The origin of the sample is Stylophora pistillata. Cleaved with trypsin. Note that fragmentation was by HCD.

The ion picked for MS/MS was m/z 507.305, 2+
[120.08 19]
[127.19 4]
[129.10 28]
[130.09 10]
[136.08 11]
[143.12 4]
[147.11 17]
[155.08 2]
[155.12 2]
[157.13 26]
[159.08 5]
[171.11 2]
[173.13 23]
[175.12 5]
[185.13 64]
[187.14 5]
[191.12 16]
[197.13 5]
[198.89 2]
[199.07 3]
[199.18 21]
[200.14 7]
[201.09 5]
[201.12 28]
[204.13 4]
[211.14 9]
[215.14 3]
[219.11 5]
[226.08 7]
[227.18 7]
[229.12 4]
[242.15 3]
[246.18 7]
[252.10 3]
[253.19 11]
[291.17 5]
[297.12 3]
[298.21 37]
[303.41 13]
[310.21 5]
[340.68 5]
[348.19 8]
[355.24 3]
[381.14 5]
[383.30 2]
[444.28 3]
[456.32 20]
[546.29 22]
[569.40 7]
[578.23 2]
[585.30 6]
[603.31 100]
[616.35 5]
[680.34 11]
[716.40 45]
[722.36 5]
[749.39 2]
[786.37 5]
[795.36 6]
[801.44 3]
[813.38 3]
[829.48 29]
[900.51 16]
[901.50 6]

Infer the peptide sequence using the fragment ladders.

The 2+ precursor at m/z 507.305 corresponds to a neutral mass of 1012.595 Da.

y series, C-terminal end first, starting from the mass of water plus a proton (19.018):
y1 147.11: +128.09 = K
y2 204.13: +57.02 = G
y3 291.17: +87.04 = S
y4 348.19: +57.02 = G
y6 546.29: +198.10 = a gap that fits P + T (order open)
y7 603.31: +57.02 = G
y8 716.40: +113.09 = L/I
y9 829.48: +113.08 = L/I
y10 900.51: +71.03 = A
Mass difference, last y ion to MH+: 113.09 = L/I

b ladder (N-terminus first), start = proton (1.007):
b2 185.13: +184.12 = a gap that fits A + L/I (order open)
b3 298.21: +113.08 = L/I

The steps fix LALLG[198.10]GSGK, where a mass stands for residues that they leave open. Leu and Ile weigh the same, so both are written L.

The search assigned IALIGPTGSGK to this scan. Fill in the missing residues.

- PT: calculated 198.100, observed 198.10
The peptide's calculated mass is 1012.592 Da.

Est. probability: 0.99
Marked peaks:
129.10 → y(1)-H2O
130.09 → y(1)-NH3
143.12 → int IG-CO
147.11 → y(1)
155.08 → int GP
157.13 → a(2)
159.08 → int TG
171.11 → int IG
185.13 → b(2)
199.18 → int LI-CO
204.13 → y(2)
227.18 → int LI
291.17 → y(3)
298.21 → b(3)
348.19 → y(4)
355.24 → int ALIG
546.29 → y(6)
585.30 → y(7)-H2O
603.31 → y(7)
716.40 → y(8)
829.48 → y(9)
900.51 → y(10)